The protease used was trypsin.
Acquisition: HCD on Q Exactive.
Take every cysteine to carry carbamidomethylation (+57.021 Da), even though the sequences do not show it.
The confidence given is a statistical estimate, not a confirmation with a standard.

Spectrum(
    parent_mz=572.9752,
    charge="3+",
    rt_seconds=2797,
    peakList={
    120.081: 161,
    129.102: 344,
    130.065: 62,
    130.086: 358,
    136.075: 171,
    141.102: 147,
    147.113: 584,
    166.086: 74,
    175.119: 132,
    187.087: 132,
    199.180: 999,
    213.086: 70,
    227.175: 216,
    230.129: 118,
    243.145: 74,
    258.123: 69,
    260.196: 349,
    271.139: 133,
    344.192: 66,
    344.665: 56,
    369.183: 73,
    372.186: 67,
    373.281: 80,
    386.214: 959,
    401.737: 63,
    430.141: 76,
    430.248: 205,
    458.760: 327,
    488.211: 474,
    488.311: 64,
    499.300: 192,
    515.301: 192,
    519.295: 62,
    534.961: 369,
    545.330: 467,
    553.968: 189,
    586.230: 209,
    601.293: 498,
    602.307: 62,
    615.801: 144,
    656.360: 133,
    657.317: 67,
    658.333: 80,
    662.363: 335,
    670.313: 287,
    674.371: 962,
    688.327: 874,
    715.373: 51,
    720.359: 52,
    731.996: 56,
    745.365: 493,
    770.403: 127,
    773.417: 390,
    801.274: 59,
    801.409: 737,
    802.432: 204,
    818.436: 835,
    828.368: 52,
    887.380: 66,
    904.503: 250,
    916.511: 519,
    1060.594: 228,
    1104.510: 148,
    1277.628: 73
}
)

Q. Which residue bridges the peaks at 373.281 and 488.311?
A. They sit 115.030 apart, and that matches aspartate (D) (residue mass 115.027).

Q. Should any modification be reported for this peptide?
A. Yes, record a diglycine remnant of ubiquitin on K8.

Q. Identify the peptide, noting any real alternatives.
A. DRSELSLK[+114.0429]EGDIIK, confident, 99%

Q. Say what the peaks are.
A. 147.113 is y1 +K, 260.196 is y2 +I, 373.281 is y3 +I, 488.311 is y4 +D, 545.330 is y5 +G, 674.371 is y6 +E, 916.511 is y7 +K[+114.0429], 458.760 is y7++, 515.301 is y8++ +L, 488.211 is b4, 601.293 is b5 +L, 688.327 is b6 +S, 344.665 is b6++, 801.409 is b7 +L, 129.102 is y1-H2O, 130.086 is y1-NH3, 656.360 is y6-H2O, 670.313 is b6-H2O, 720.359 is b12-H2O++, 773.417 is a7, 199.180 is II-CO internal, 227.175 is II internal, 344.192 is K[+114.0429]E-CO internal, 372.186 is K[+114.0429]E internal

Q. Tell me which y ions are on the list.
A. y1, y2, y3, y4, y5, y6, y7 and y8.

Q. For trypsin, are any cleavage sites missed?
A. No cut occurred after R2, so the count is 1.

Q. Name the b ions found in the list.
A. b4, b5, b6 and b7.